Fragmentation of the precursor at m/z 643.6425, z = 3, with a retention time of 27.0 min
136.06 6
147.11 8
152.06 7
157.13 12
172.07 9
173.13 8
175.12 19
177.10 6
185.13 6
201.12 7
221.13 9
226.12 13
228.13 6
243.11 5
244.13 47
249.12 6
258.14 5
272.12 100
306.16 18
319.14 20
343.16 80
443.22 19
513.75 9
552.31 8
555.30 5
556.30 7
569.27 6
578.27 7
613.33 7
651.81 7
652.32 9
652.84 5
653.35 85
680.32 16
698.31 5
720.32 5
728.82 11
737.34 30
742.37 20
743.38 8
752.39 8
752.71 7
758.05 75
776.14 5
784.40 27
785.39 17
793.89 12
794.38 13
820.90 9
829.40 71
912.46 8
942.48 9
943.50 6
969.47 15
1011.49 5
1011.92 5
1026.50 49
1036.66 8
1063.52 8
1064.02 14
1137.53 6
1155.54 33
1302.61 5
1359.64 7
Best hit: (fo)-SGVAINGFEGGQMPLHMR 0.85
PTMs: formylation on the N-terminus; Calculated monoisotopic mass: 1927.9033 Da; Error: +1.2 ppm; Backbone bonds with an ion: 15 of 17; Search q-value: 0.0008; Protein: Large ribosomal subunit protein uL15 (rplO, B8H4F3); Residues: 43-60
Fragment annotation: 157.13 internal AI-CO; 172.07 internal NG; 175.12 y1; 185.13 internal AI; 228.13 internal IN; 243.11 internal GGQ; 244.13 a3; 272.12 b3; 306.16 y2; 319.14 internal NGF; 343.16 b4; 443.22 y3; 513.75 y9++; 556.30 y4; 569.27 y10-H2O++; 578.27 y10++; 651.81 y11++; 653.35 y5; 680.32 y12++; 728.82 y13-NH3++; 737.34 y13++; 784.40 y6; 793.89 y14++; 794.38 y14++ M+1; 820.90 y15-NH3++; 829.40 y15++; 912.46 y7; 969.47 y8; 1026.50 y9; 1137.53 y10-H2O; 1155.54 y10; 1302.61 y11; 1359.64 y12

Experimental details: The sample was sourced from Caulobacter vibrioides NA1000. Experimental condition: strain: NA1000; material: cells; genotype: wild type; time: exponential phase; medium: PYE; extract: SCX fraction, IMAC phosphopeptide enrichment. enzyme=trypsin. For these measurements the instrument was Q Exactive and fragmentation was done by HCD.